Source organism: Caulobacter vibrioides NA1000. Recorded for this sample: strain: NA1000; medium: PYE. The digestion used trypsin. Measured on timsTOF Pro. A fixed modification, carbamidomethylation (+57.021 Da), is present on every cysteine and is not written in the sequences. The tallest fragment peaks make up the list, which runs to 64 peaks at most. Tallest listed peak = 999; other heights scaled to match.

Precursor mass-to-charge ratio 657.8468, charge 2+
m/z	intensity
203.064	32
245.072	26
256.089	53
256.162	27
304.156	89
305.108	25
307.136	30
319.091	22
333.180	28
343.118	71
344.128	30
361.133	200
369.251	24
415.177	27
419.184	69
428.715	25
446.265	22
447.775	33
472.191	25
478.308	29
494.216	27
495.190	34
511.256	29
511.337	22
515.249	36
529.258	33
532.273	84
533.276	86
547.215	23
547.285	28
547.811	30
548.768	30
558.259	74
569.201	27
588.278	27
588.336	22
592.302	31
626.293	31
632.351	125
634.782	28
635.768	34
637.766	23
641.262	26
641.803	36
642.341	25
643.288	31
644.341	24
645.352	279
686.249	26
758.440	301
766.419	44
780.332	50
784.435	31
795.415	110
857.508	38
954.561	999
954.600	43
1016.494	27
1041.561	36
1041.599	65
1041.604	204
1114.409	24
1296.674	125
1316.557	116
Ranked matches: {"DSASPVIILDRE": "99%"}
Modifications: none
Monoisotopic mass: 1313.6827 Da
Precursor mass error: -2.8 ppm
Cleavage: one end was not made by the enzyme
Stretches of unproven order: D1-S2, R11-E12
Assigned peaks:
954.561  y_8
758.440  y_6
645.352  y_5
361.133  b_4
304.156  y_2
532.273  y_4
343.118  b_4-H2O
419.184  y_3
1041.599  y_9
256.089  b_3-H2O
857.508  y_7
515.249  y_4-NH3
203.064  b_2
547.811  y_10-H2O++